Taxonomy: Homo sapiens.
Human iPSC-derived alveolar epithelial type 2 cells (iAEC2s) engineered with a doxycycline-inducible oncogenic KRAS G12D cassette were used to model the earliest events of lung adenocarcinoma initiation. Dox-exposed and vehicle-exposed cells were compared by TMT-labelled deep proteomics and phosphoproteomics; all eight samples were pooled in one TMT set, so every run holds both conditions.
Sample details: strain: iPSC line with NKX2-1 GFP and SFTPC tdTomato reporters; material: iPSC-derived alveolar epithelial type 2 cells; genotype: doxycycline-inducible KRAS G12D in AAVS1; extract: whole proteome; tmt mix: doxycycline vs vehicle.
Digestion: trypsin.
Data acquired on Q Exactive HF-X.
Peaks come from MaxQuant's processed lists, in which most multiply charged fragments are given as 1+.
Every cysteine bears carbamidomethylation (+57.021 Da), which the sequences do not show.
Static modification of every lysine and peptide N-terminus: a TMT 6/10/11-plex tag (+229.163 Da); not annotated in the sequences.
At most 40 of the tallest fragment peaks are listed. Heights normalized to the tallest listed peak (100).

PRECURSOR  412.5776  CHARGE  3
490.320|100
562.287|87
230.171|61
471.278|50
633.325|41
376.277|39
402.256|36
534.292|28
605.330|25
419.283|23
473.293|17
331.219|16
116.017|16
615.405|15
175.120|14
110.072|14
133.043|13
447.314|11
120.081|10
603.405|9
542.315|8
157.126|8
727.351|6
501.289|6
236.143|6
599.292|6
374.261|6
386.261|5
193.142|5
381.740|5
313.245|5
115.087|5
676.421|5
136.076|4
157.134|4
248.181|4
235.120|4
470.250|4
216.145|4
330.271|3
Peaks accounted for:
376.277: y1 +K
490.320: y2 +N
603.405: y3 +I
331.219: b1 +T
402.256: b2 +A
562.287: b3 +C
633.325: b4 +A
473.293: y2-17
374.261: a2
534.292: a3
605.330: a4
133.043: imm. C(cam)
230.171: whole tag
Shortlist:
  TACAINK	high
Modified residues: only the fixed ones
Elemental formula: C47[13C]8H96N12[15N]2O15S
Precursor mass error: +0.0 ppm
Explained intensity: 66%
Cleavages seen: 6 of 6
Measured neutral mass: 1234.711 Da